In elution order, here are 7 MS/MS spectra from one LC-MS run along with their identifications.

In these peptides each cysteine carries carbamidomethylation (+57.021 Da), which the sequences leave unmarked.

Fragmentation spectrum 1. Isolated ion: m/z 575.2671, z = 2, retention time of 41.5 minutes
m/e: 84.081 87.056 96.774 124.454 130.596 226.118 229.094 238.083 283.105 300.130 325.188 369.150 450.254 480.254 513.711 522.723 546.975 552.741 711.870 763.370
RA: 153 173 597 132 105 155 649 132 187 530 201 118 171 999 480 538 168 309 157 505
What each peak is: [(480.254, "y4"), (763.370, "y7 +PAD"), (229.094, "b2 +NN"), (300.130, "b3 +A"), (283.105, "b3-NH3"), (369.150, "b4-H2O"), (87.056, "a1"), (226.118, "int(PQ)"), (325.188, "int(PQV)")]
Candidate: NNASPADPQVH (high, 90%)
Protein: 33 kDa chaperonin (hslO, P0A6Y7)

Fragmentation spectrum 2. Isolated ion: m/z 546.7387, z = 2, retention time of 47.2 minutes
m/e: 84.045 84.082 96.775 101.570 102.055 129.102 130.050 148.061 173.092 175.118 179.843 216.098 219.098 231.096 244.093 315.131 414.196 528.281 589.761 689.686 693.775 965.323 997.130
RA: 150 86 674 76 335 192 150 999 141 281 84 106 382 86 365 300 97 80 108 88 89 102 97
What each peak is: [(148.061, "y1 +E"), (219.098, "y2 +A"), (244.093, "b2 +NE"), (315.131, "b3 +A"), (414.196, "b4 +V"), (130.050, "y1-H2O"), (216.098, "a2"), (173.092, "int(TA)"), (231.096, "int(ET)"), (84.045, "imm(E-H2O)"), (102.055, "imm(E)")]
Candidate: NEAVETETAE (very high, 99%)
Protein: Uncharacterized Nudix hydrolase YfcD (yfcD, P65558)

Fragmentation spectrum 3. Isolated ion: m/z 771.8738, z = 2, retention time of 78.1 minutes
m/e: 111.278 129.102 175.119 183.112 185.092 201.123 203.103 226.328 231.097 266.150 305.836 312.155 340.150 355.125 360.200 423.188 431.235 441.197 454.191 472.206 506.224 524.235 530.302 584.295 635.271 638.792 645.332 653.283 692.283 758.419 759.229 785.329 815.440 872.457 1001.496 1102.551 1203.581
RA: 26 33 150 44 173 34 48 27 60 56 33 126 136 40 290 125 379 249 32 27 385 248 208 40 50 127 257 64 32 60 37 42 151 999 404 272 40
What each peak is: [(175.119, "y1 +R"), (360.200, "y3 +GQ"), (431.235, "y4 +A"), (530.302, "y5 +V"), (645.332, "y6 +D"), (758.419, "y7 +L"), (815.440, "y8 +G"), (872.457, "y9 +G"), (1001.496, "y10 +E"), (1102.551, "y11 +T"), (1203.581, "y12 +T"), (340.150, "b3 +[-17.0265]-QEV"), (441.197, "b4 +T"), (785.329, "b8"), (423.188, "b4-H2O"), (524.235, "b5-H2O"), (653.283, "b6-H2O"), (312.155, "a3"), (183.112, "int(VT-H2O)"), (185.092, "int(TT-H2O)"), (201.123, "int(VT)"), (203.103, "int(TT)"), (231.097, "int(TE)")]
Candidate: [-17.0265]-QEVTTEGGLDVAGQR (very high, 99%)
Protein: Pyridoxine 5'-phosphate synthase (pdxJ, P0A795)

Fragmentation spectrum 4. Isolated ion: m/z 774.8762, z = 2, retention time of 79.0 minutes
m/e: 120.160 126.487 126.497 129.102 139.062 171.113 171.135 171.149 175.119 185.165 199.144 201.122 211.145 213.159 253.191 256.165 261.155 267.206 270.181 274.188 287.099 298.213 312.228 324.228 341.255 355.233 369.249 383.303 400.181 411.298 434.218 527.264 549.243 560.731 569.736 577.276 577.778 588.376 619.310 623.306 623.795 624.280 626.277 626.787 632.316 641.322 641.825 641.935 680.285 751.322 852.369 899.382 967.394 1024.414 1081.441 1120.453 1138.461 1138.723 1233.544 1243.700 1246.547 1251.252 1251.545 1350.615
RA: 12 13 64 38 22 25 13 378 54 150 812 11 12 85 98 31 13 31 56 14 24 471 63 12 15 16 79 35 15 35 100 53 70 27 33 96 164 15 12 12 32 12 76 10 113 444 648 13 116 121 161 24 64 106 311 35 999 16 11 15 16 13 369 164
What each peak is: [(175.119, "y1 +R"), (274.188, "y2 +V"), (434.218, "y3 +C"), (549.243, "y4 +D"), (680.285, "y5 +M"), (751.322, "y6 +A"), (852.369, "y7 +T"), (967.394, "y8 +D"), (1024.414, "y9 +G"), (1081.441, "y10 +G"), (1138.461, "y11 +G"), (569.736, "y11^2"), (1251.545, "y12 +L"), (626.277, "y12^2"), (1350.615, "y13 +V"), (199.144, "b2 +VV"), (298.213, "b3 +V"), (411.298, "b4 +L"), (1120.453, "y11-H2O"), (560.731, "y11-H2O^2"), (1233.544, "y12-H2O"), (171.149, "a2"), (383.303, "a4"), (171.113, "int(LG)"), (185.165, "int(VL-CO)"), (213.159, "int(VL)"), (270.181, "int(VLG)"), (287.099, "int(GGGD)"), (312.228, "int(VVL)"), (369.249, "int(VVLG)")]
Candidate: VVVLGGGDTAMDCVR (very high, 99%)

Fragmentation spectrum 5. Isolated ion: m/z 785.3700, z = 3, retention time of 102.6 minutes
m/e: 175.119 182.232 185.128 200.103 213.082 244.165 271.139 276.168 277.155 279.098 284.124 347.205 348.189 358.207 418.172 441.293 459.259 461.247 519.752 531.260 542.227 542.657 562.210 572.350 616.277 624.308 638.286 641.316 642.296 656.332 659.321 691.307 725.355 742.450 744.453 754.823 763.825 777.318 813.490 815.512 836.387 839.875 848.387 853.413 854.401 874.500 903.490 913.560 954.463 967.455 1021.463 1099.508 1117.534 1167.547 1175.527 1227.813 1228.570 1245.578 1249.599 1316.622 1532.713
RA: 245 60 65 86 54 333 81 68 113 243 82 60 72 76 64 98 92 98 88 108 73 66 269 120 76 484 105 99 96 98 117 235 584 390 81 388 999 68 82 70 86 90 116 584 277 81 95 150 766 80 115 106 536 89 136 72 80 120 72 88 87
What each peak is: [(175.119, "y1 +R"), (276.168, "y2 +T"), (347.205, "y3 +A"), (461.247, "y4 +N"), (624.308, "y5 +Y"), (725.355, "y6 +T"), (853.413, "y7 +Q"), (954.463, "y8 +T"), (1117.534, "y9 +Y"), (1245.578, "y10 +Q"), (1316.622, "y11 +A"), (279.098, "b2 +YD"), (691.307, "b6"), (967.455, "b8 +YL"), (836.387, "y7-NH3"), (1099.508, "y9-H2O"), (1228.570, "y10-NH3"), (1021.463, "b9-NH3"), (185.128, "int(LA)"), (200.103, "int(AQ)"), (271.139, "int(AAQ)"), (277.155, "int(IY)"), (348.189, "int(YLA)")]
Candidate: YDANNIYLAAQYTQTYNATR (very high, 99%)
Protein: Outer membrane porin C (ompC, Q8XE41)

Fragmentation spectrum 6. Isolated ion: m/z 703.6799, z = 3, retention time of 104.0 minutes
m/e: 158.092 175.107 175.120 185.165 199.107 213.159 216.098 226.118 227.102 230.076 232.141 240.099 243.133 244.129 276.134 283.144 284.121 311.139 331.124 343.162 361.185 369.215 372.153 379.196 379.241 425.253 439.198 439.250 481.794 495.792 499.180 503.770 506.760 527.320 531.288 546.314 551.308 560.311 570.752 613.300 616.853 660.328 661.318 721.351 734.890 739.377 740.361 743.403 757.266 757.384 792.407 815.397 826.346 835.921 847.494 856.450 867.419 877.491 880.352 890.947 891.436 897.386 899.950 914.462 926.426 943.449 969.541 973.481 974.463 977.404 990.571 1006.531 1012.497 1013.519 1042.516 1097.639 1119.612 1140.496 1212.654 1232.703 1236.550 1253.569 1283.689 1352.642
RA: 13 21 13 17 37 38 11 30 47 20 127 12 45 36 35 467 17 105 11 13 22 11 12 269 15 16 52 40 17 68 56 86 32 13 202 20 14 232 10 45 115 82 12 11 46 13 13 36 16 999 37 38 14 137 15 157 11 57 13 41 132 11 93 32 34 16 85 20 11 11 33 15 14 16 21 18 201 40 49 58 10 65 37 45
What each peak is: [(175.120, "y1 +R"), (232.141, "y2 +G"), (361.185, "y3 +E"), (531.288, "y5 +GI"), (660.328, "y6 +E"), (757.384, "y7 +P"), (379.196, "y7^2"), (856.450, "y8 +V"), (969.541, "y9 +L"), (1097.639, "y10 +K"), (1212.654, "y11 +D"), (1283.689, "y12 +A"), (734.890, "y14^2 +NA"), (792.407, "y15^2 +D"), (835.921, "y16^2 +S"), (899.950, "y17^2 +Q"), (973.481, "y18^2 +F"), (311.139, "b2 +YF"), (439.198, "b3 +Q"), (826.346, "b7"), (897.386, "b8 +A"), (1140.496, "b10 +DK"), (570.752, "b10^2"), (1253.569, "b11 +L"), (1352.642, "b12 +V"), (158.092, "y1-NH3"), (739.377, "y7-H2O"), (740.361, "y7-NH3"), (890.947, "y17-H2O^2"), (891.436, "y17-NH3^2"), (880.352, "b8-NH3"), (1236.550, "b11-NH3"), (283.144, "a2"), (185.165, "int(LV-CO)"), (199.107, "int(PE-CO)"), (213.159, "int(LV)"), (216.098, "int(QS)"), (227.102, "int(PE)"), (230.076, "int(DN)"), (243.133, "int(IE)"), (244.129, "int(DK)"), (276.134, "int(FQ)"), (331.124, "int(QSD)"), (372.153, "int(DNAA)")]
Candidate: YFQSDNAADKLVPEGIEGR (very high, 99%)
Protein: Inosine-5'-monophosphate dehydrogenase (guaB, P0ADG8)
Probable second peptide in the scan: IGRPPEQVLEIVG [z=2] - y2 175.107, b8 877.491, b9 990.571, b10 1119.612, b11 1232.703

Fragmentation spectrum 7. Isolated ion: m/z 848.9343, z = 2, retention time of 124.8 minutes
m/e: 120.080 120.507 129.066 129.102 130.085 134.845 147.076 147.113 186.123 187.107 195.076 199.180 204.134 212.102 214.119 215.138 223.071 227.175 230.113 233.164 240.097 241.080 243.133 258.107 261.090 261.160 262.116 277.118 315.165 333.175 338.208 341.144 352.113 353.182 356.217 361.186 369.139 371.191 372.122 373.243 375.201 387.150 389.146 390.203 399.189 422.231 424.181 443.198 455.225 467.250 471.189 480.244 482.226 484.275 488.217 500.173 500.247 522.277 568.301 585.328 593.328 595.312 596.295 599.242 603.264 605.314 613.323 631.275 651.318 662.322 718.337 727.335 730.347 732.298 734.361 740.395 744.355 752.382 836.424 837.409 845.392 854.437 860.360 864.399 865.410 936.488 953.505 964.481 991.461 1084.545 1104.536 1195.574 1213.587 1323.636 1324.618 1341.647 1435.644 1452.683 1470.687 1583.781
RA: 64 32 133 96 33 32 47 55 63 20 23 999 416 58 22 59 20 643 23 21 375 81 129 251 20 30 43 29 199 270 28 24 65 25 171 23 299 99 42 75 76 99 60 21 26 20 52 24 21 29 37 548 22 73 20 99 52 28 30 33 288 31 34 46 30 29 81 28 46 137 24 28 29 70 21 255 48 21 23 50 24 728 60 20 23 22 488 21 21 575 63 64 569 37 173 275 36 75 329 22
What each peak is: [(147.113, "y1 +K"), (204.134, "y2 +G"), (333.175, "y3 +E"), (480.244, "y4 +F"), (593.328, "y5 +L"), (740.395, "y6 +F"), (854.437, "y7 +N"), (953.505, "y8 +V"), (1084.545, "y9 +M"), (1213.587, "y10 +E"), (1341.647, "y11 +Q"), (1470.687, "y12 +E"), (1583.781, "y13 +L"), (227.175, "b2 +LL"), (356.217, "b3 +E"), (484.275, "b4 +Q"), (613.323, "b5 +E"), (744.355, "b6 +M"), (1104.536, "b9 +VNF"), (129.102, "y1-H2O"), (130.085, "y1-NH3"), (186.123, "y2-H2O"), (187.107, "y2-NH3"), (315.165, "y3-H2O"), (836.424, "y7-H2O"), (837.409, "y7-NH3"), (1195.574, "y10-H2O"), (1323.636, "y11-H2O"), (1324.618, "y11-NH3"), (662.322, "y11-H2O^2"), (1452.683, "y12-H2O"), (338.208, "b3-H2O"), (467.250, "b4-NH3"), (595.312, "b5-H2O"), (596.295, "b5-NH3"), (727.335, "b6-NH3"), (199.180, "a2"), (214.119, "int(VN)"), (215.138, "int(LE-CO)"), (230.113, "int(EQ-CO)"), (233.164, "int(FL-CO)"), (240.097, "int(EQ-H2O)"), (243.133, "int(LE)"), (258.107, "int(EQ)"), (261.090, "int(EM)"), (261.160, "int(FL)"), (262.116, "int(NF)"), (277.118, "int(FE)"), (353.182, "int(LEQ-H2O)"), (361.186, "int(VNF)"), (369.139, "int(EQE-H2O)"), (371.191, "int(LEQ)"), (375.201, "int(NFL)"), (387.150, "int(EQE)"), (389.146, "int(QEM)"), (390.203, "int(LFE)"), (488.217, "int(QEMV)"), (120.080, "imm(F)")]
Candidate: LLEQEMVNFLFEGK (very high, 99%)
Protein: Probable Fe(2+)-trafficking protein (yggX, P0A8P4)

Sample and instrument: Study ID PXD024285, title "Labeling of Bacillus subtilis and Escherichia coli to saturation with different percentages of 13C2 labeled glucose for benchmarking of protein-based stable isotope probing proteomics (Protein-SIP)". The study covers Escherichia coli and Bacillus subtilis subsp. subtilis 6051-HGW. For digestion, trypsin was used. The mass spectrometer used was Q Exactive Plus, with HCD as the fragmentation method.